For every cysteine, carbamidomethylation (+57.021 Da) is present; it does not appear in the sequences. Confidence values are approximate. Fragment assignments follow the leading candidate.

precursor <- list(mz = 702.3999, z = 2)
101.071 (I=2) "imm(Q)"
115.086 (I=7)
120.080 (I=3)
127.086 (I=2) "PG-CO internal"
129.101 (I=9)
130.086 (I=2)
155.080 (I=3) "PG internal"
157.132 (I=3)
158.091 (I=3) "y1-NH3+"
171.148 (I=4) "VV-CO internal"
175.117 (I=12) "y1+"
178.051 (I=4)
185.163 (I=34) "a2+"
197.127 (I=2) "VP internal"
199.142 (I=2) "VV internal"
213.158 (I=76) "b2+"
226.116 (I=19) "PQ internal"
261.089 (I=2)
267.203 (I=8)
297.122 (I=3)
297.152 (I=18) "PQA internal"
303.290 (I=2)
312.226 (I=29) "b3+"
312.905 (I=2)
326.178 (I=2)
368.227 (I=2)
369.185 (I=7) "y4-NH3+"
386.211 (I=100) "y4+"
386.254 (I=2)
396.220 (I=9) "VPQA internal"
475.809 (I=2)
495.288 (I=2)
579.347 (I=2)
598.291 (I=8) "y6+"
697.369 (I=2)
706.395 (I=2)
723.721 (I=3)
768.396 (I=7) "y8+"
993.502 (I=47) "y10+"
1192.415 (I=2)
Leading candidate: VLVVPQAVPDPGGR, 99%
PTMs: none
Precursor mass error: -5.7 ppm
Explained intensity: 85%
Protein: Uncharacterized protein (SCO4244, Q9L0P7)
Position in protein: 490-503
Neutral mass: 1402.785 Da
Order taken from the database: V1-L2, P5-Q6, A7-V8, P9-D10, P11-G13

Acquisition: Species: Streptomyces coelicolor A3(2). Conditions of this sample: strain: A3(2); material: 70S ribosome fraction; genotype: wild type; treatment: untreated. The proteins were cleaved with trypsin. MS/MS on Q Exactive, fragmentation by HCD.